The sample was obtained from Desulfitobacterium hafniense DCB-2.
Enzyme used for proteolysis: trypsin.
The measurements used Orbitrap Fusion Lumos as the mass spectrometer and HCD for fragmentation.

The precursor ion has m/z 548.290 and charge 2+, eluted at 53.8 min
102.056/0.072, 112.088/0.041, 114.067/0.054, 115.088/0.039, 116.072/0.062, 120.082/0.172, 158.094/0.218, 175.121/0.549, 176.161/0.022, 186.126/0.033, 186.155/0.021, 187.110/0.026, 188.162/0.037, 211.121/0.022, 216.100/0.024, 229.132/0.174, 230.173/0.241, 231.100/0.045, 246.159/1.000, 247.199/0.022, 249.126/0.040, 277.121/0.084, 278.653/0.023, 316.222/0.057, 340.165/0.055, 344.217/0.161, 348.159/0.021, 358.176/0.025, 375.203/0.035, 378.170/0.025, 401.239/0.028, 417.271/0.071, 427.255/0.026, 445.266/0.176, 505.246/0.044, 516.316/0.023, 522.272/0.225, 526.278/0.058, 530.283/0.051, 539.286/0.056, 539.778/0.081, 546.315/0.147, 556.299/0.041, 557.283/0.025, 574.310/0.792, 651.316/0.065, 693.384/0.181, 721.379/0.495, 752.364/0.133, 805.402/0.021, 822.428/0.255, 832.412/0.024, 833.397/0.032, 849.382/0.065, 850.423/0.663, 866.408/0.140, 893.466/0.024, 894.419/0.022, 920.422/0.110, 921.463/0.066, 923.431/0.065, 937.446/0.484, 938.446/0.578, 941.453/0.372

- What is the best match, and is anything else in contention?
  [TMT6plex]-NTEFEAR (firm)

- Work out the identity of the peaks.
  246.159 y2, 574.310 b3, 850.423 b5, 175.121 y1, 721.379 b4, 822.428 a5, 230.173 cleaved tag, 522.272 y4, 158.094 y1-17, 693.384 a4, 445.266 b2, 229.132 y2-17, 120.082 F immonium, 344.217 b1, 546.315 a3, 752.364 y6, 277.121 int(EF), 539.778 p-17^2, 102.056 E immonium, 417.271 a2, 921.463 b6, 651.316 y5, 316.222 a1, 539.286 p-18^2, 231.100 int(TE), 505.246 y4-17, 112.088 R-17 immonium, 556.299 b3-18, 249.126 int(EF-28), 375.203 y3, 833.397 b5-17, 427.255 b2-18, 378.170 int(TEF), 557.283 b3-17, 358.176 y3-17, 832.412 b5-18, 893.466 a6, 348.159 int(FEA)

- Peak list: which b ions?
  b1, b2, b3, b4, b5 and b6.